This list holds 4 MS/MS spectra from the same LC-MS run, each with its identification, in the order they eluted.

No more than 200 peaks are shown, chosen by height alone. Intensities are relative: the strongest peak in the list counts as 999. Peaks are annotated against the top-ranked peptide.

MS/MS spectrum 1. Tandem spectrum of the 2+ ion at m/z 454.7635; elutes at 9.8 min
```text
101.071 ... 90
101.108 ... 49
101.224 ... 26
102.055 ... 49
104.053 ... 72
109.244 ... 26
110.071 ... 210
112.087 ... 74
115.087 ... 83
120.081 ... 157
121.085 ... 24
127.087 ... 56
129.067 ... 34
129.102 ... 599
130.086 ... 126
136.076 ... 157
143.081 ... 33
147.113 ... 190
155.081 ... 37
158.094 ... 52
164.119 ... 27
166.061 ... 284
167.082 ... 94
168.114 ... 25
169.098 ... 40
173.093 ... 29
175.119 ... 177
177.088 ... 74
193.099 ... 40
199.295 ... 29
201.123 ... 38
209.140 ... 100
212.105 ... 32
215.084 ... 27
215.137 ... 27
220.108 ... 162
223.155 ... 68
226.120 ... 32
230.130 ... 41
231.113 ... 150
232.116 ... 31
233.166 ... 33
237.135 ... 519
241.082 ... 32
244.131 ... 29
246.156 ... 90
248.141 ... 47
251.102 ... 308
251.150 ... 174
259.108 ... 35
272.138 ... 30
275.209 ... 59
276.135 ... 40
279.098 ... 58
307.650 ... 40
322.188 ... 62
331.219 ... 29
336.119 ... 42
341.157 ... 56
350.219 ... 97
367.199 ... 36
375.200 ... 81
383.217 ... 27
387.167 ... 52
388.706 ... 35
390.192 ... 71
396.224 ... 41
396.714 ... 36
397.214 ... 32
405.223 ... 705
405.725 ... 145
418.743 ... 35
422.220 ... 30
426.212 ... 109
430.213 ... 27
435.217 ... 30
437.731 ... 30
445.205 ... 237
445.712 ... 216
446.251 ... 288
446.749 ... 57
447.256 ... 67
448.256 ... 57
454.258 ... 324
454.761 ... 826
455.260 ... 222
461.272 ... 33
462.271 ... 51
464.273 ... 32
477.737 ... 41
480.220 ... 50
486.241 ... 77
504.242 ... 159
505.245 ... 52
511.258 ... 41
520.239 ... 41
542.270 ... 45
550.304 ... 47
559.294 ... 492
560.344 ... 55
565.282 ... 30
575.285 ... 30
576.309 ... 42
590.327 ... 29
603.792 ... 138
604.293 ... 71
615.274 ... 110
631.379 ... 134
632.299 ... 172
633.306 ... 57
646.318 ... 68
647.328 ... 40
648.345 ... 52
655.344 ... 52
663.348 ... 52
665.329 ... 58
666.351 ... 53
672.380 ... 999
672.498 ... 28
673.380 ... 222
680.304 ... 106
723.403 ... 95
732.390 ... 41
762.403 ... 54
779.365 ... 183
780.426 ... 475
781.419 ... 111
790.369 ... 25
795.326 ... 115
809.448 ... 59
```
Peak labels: 147.11 = y1 +K, 560.34 = y5, 723.40 = y6 +Y, 780.43 = y7 +G, 462.27 = b4, 663.35 = b6 +SN, 129.10 = y1-H2O, 130.09 = y1-NH3, 168.11 = b2-H2O, 169.10 = b2-NH3, 646.32 = b6-NH3, 101.11 = a1, 446.25 = parent-NH3++, 454.76 = parent++, 136.08 = imm. Y, 446.75 = parent-NH3++ 13C, 455.26 = parent++ 13C, 647.33 = b6-NH3 13C
Sequences that fit: {"KGYISNVK": "90%"}
Probably co-isolated: QFQEEAR (2+, m/z 454.22): 175.12 = y1, 246.16 = y2, 276.14 = b2, 375.20 = y3, 504.24 = y4, 632.30 = y5, 779.37 = y6

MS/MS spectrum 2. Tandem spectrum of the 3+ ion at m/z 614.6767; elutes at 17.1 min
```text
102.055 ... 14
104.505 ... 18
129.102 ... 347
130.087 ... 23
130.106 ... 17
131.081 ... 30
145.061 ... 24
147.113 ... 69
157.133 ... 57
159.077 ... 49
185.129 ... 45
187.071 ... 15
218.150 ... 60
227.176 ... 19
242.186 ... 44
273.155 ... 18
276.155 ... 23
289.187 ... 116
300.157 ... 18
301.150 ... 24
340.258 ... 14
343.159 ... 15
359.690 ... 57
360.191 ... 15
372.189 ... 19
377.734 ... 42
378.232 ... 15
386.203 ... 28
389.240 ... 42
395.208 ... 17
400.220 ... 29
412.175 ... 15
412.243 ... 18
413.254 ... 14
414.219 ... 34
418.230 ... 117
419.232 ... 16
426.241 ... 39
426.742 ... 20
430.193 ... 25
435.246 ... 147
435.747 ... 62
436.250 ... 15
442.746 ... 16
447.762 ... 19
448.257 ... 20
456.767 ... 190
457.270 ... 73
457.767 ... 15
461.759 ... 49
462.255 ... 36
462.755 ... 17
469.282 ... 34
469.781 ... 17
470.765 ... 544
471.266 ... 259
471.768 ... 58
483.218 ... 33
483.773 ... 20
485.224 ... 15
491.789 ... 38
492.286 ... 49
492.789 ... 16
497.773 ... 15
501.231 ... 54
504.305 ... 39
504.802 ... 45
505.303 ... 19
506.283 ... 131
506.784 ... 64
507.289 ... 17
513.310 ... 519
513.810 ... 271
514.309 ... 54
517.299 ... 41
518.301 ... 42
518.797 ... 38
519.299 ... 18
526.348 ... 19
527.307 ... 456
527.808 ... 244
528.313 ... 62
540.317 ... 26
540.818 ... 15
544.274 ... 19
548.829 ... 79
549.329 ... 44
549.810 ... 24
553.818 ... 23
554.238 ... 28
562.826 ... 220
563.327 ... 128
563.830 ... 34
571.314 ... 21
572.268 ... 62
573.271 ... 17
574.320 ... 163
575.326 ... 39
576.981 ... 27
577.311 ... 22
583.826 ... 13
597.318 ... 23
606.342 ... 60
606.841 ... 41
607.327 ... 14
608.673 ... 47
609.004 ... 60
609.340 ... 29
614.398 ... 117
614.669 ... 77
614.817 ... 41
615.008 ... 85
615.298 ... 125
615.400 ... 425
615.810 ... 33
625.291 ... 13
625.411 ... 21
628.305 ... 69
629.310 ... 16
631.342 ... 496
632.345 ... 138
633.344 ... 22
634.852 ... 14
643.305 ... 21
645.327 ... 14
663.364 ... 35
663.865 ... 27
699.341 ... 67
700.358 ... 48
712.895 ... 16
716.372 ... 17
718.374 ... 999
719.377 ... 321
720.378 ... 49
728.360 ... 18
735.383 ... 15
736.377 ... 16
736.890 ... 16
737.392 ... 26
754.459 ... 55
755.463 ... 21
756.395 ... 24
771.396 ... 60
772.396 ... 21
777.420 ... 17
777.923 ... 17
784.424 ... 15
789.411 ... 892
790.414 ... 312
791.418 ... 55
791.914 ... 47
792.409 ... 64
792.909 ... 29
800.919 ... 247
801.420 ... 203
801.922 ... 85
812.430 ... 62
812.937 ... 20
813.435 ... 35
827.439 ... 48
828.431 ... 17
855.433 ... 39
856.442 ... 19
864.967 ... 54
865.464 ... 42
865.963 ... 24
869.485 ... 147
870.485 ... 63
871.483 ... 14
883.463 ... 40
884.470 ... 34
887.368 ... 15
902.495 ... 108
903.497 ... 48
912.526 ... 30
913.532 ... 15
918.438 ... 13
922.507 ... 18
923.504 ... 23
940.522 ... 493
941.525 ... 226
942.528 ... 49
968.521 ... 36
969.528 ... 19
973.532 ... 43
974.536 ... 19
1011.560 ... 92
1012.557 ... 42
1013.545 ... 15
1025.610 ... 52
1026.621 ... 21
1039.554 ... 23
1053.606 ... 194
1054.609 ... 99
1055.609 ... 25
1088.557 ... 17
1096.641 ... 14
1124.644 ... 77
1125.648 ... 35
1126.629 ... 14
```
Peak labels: 147.11 = y1 +K, 218.15 = y2 +A, 289.19 = y3 +A, 418.23 = y4 +E, 517.30 = y5 +V, 574.32 = y6 +G, 631.34 = y7 +G, 718.37 = y8 +S, 359.69 = y8++, 789.41 = y9 +A, 395.21 = y9++, 902.50 = y10 +L, 973.53 = y11 +A, 1088.56 = y12 +D, 736.89 = y15++ +RVE, 800.92 = y16++ +Q, 864.97 = y17++ +K, 576.98 = y17+++, 242.19 = b2 +LK, 526.35 = b4 +QR, 625.41 = b5 +V, 754.46 = b6 +E, 377.73 = b6++, 869.49 = b7 +D, 435.25 = b7++, 940.52 = b8 +A, 470.77 = b8++, 1053.61 = b9 +L, 527.31 = b9++, 1124.64 = b10 +A, 562.83 = b10++, 606.34 = b11++ +S, 634.85 = b12++ +G, 663.36 = b13++ +G, 712.90 = b14++ +V, 777.42 = b15++ +E, 129.10 = y1-H2O, 130.09 = y1-NH3, 400.22 = y4-H2O, 700.36 = y8-H2O, 771.40 = y9-H2O, 386.20 = y9-H2O++, 442.75 = y10-H2O++, 792.41 = y16-NH3++, 426.24 = b7-H2O++, 922.51 = b8-H2O, 923.50 = b8-NH3, 461.76 = b8-H2O++, 462.26 = b8-NH3++, 518.30 = b9-H2O++, 553.82 = b10-H2O++, 912.53 = a8, 1025.61 = a9, 608.67 = parent-H2O+++, 609.00 = parent-NH3+++, 131.08 = internal-AS-CO, 145.06 = internal-SG, 157.13 = internal-AL-CO, 159.08 = internal-AS, 185.13 = internal-AL, 187.07 = internal-DA, 300.16 = internal-DAL, 301.15 = internal-SGGV, 343.16 = internal-GGVE, 102.06 = imm. E, 130.11 = y1-H2O 13C, 360.19 = y8++ 13C, 378.23 = b6++ 13C, 419.23 = y4 13C, 426.74 = b7-H2O++ 13C, 435.75 = b7++ 13C, 436.25 = b7++ 13C2, 462.76 = b8-NH3++ 13C, 471.27 = b8++ 13C, 471.77 = b8++ 13C2, 527.81 = b9++ 13C, 528.31 = b9++ 13C2, 563.33 = b10++ 13C, 563.83 = b10++ 13C2, 575.33 = y6 13C, 577.31 = y17+++ 13C, 606.84 = b11++ 13C, 609.34 = parent-NH3+++ 13C, 632.35 = y7 13C, 633.34 = y7 13C2, 663.87 = b13++ 13C, 719.38 = y8 13C, 720.38 = y8 13C2, 737.39 = y15++ 13C, 755.46 = b6 13C, 772.40 = y9-H2O 13C, 777.92 = b15++ 13C, 790.41 = y9 13C, 791.42 = y9 13C2, 792.91 = y16-NH3++ 13C, 801.42 = y16++ 13C, 801.92 = y16++ 13C2, 865.46 = y17++ 13C, 865.96 = y17++ 13C2, 870.49 = b7 13C, 871.48 = b7 13C2, 903.50 = y10 13C, 913.53 = a8 13C, 941.53 = b8 13C, 942.53 = b8 13C2, 974.54 = y11 13C, 1026.62 = a9 13C, 1054.61 = b9 13C, 1055.61 = b9 13C2, 1125.65 = b10 13C
Sequences that fit: {"LKQRVEDALASGGVEAAK": "99%"}

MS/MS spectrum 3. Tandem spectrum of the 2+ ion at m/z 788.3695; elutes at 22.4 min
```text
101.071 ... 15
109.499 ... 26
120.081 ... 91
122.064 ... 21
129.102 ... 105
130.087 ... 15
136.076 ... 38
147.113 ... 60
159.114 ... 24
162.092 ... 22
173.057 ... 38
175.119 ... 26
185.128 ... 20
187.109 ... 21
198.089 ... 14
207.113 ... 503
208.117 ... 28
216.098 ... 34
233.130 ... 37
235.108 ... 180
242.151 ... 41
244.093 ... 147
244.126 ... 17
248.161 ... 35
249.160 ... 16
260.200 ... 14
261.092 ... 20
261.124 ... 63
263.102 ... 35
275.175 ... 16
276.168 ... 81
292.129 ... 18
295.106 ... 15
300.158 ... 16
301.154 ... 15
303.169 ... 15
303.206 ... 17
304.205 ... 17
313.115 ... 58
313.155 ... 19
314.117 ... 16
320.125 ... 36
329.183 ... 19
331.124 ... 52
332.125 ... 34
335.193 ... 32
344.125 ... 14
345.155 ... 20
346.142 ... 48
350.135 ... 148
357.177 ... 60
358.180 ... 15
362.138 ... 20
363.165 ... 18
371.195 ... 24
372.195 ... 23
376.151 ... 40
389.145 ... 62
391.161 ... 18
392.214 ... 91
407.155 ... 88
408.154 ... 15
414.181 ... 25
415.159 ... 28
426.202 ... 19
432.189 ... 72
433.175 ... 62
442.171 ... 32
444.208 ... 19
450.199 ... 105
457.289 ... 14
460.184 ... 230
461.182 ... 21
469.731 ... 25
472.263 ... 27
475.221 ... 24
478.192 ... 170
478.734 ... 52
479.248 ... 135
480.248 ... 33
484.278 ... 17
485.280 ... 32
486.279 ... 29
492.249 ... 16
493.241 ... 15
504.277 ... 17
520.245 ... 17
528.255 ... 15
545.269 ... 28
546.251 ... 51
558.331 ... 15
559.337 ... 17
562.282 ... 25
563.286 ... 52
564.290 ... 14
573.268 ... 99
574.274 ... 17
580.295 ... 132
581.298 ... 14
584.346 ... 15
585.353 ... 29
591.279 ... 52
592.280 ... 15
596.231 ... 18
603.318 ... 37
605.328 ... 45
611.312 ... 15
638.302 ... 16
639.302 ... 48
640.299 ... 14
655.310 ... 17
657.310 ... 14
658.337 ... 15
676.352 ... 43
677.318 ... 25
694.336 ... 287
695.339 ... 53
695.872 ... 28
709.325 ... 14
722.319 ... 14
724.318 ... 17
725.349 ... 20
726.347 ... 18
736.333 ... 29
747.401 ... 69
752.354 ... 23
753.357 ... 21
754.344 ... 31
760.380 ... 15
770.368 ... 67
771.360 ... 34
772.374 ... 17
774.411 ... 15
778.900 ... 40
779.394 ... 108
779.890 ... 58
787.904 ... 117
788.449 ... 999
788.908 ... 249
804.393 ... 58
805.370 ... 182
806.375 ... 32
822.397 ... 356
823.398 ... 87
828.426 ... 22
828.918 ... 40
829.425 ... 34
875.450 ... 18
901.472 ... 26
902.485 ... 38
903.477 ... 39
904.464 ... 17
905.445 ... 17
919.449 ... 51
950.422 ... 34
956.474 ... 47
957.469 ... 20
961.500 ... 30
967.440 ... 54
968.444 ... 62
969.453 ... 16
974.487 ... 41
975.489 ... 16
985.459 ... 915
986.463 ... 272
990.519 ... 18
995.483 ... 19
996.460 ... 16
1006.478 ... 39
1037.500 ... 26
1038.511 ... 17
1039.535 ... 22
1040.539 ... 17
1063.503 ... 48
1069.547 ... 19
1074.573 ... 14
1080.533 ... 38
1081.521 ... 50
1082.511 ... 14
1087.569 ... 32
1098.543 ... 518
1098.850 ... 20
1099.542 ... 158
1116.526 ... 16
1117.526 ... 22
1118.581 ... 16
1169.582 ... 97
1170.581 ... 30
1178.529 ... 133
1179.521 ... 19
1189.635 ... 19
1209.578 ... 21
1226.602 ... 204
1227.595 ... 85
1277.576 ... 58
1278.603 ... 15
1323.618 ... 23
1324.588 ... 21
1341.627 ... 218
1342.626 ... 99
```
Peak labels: 147.11 = y1 +K, 248.16 = y2 +T, 335.19 = y3 +S, 392.21 = y4 +G, 479.25 = y5 +S, 580.30 = y6 +T, 694.34 = y7 +N, 822.40 = y8 +Q, 985.46 = y9 +Y, 1098.54 = y10 +L, 1169.58 = y11 +A, 1226.60 = y12 +G, 1341.63 = y13 +D, 235.11 = b2 +SF, 350.14 = b3 +D, 407.16 = b4 +G, 478.19 = b5 +A, 591.28 = b6 +L, 754.34 = b7 +Y, 129.10 = y1-H2O, 130.09 = y1-NH3, 562.28 = y6-H2O, 677.32 = y7-NH3, 804.39 = y8-H2O, 805.37 = y8-NH3, 967.44 = y9-H2O, 1080.53 = y10-H2O, 1081.52 = y10-NH3, 1209.58 = y12-NH3, 1323.62 = y13-H2O, 389.15 = b4-H2O, 460.18 = b5-H2O, 573.27 = b6-H2O, 736.33 = b7-H2O, 207.11 = a2, 450.20 = a5, 563.29 = a6, 726.35 = a7, 173.06 = internal-DG, 185.13 = internal-AL, 198.09 = internal-NT-H2O, 216.10 = internal-NT, 242.15 = internal-GAL, 244.09 = internal-DGA, 263.10 = internal-FD, 292.13 = internal-YQ, 320.13 = internal-FDG, 357.18 = internal-DGAL, 391.16 = internal-FDGA, 101.07 = imm. Q, 120.08 = imm. F, 136.08 = imm. Y, 208.12 = a2 13C, 358.18 = internal-DGAL 13C, 461.18 = b5-H2O 13C, 480.25 = y5 13C, 564.29 = a6 13C, 574.27 = b6-H2O 13C, 581.30 = y6 13C, 592.28 = b6 13C, 695.34 = y7 13C, 806.38 = y8-NH3 13C, 823.40 = y8 13C, 968.44 = y9-H2O 13C, 969.45 = y9-H2O 13C2, 986.46 = y9 13C, 1099.54 = y10 13C, 1170.58 = y11 13C, 1227.60 = y12 13C, 1342.63 = y13 13C
Sequences that fit: {"SFDGALYQNTSGSTK": "99%"}
Probably co-isolated: VSIDKDNTTIVNGSGDAATIDTR (3+, m/z 788.40): 175.12 = y1, 187.11 = b2, 276.17 = y2, 504.28 = y4, 605.33 = y5, 658.34 = b6, 747.40 = y7, 919.45 = y9, 1006.48 = y10, 1063.50 = y11, 1087.57 = b10

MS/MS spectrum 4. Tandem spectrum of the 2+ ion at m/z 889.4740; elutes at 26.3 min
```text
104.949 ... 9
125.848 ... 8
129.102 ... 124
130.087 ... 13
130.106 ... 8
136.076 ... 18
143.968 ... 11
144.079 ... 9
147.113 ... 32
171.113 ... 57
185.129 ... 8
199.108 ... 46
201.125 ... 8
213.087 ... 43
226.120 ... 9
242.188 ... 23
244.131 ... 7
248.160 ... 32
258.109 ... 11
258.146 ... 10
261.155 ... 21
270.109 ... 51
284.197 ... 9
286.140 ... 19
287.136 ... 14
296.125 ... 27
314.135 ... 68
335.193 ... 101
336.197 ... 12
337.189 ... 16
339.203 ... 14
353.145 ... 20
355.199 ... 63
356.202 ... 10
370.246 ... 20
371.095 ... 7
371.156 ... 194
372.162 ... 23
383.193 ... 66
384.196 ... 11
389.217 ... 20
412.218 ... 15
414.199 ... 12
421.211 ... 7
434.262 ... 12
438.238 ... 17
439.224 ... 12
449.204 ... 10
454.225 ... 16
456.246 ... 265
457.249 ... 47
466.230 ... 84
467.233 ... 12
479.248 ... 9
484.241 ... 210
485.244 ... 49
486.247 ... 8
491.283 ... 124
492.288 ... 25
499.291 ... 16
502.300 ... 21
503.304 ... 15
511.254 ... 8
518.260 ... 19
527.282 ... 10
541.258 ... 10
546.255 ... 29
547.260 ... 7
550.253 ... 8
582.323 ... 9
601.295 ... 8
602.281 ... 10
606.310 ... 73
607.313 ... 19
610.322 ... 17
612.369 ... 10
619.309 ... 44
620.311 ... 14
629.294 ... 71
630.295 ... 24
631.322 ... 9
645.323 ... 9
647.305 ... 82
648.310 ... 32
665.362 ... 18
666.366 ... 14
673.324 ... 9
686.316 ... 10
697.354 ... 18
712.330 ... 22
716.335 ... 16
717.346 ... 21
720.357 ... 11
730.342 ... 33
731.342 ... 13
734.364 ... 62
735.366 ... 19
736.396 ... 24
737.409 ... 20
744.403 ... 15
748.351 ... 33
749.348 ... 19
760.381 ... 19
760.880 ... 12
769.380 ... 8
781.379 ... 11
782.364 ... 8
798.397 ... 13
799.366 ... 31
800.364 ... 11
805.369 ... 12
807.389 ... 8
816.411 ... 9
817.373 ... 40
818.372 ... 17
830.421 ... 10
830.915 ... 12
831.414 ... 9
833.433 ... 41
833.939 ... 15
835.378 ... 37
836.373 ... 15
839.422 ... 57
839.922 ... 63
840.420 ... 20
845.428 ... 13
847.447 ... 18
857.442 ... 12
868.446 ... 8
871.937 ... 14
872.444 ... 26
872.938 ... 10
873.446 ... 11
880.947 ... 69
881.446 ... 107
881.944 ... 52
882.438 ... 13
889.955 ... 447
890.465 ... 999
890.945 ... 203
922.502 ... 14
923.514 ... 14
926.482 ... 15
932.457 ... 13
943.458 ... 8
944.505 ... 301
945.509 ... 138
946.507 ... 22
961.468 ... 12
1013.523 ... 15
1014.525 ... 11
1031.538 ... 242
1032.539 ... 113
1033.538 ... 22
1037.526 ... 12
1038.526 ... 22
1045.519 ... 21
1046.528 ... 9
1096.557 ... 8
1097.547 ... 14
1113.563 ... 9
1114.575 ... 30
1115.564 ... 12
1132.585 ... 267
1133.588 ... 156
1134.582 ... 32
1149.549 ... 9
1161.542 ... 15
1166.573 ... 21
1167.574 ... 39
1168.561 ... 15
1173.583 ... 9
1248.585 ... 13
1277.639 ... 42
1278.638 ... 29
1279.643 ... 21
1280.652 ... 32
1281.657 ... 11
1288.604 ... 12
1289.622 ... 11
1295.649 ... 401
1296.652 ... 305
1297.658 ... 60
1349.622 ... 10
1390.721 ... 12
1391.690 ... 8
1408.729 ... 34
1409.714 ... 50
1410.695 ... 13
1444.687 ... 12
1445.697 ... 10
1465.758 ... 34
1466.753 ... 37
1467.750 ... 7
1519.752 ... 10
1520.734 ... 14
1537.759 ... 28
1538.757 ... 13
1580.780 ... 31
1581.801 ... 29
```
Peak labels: 147.11 = y1 +K, 261.16 = y2 +N, 389.22 = y3 +Q, 502.30 = y4 +L, 665.36 = y5 +Y, 736.40 = y6 +A, 922.50 = y8 +SV, 1037.53 = y9 +D, 1166.57 = y10 +E, 242.19 = b2 +IK, 370.25 = b3 +Q, 499.29 = b4 +E, 612.37 = b5 +I, 1113.56 = b10, 816.41 = b14++, 129.10 = y1-H2O, 130.09 = y1-NH3, 244.13 = y2-NH3, 1149.55 = y10-NH3, 631.32 = y11-H2O++, 1391.69 = y12-NH3, 1519.75 = y13-NH3, 760.38 = y13-NH3++, 839.42 = b7-NH3, 1096.56 = b10-NH3, 880.95 = parent-NH3++, 136.08 = imm. Y, 130.11 = y1-H2O 13C, 503.30 = y4 13C, 666.37 = y5 13C, 760.88 = y13-NH3++ 13C, 840.42 = b7-NH3 13C, 881.45 = parent-NH3++ 13C, 881.94 = parent-NH3++ 13C2, 882.44 = parent-NH3++ 13C3
Sequences that fit: {"IKQEIEDSVAYLQNK": "90%"}

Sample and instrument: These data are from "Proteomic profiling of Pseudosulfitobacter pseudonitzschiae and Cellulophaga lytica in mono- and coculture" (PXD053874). The study covers Cellulophaga lytica and Pseudosulfitobacter pseudonitzschiae. Experimental condition: material: cells from agar colonies; medium: RMAR agar (1.2% agar). Proteolysis was carried out with trypsin. The peptide ions were fragmented by HCD; the mass spectrometer was Orbitrap Exploris 480.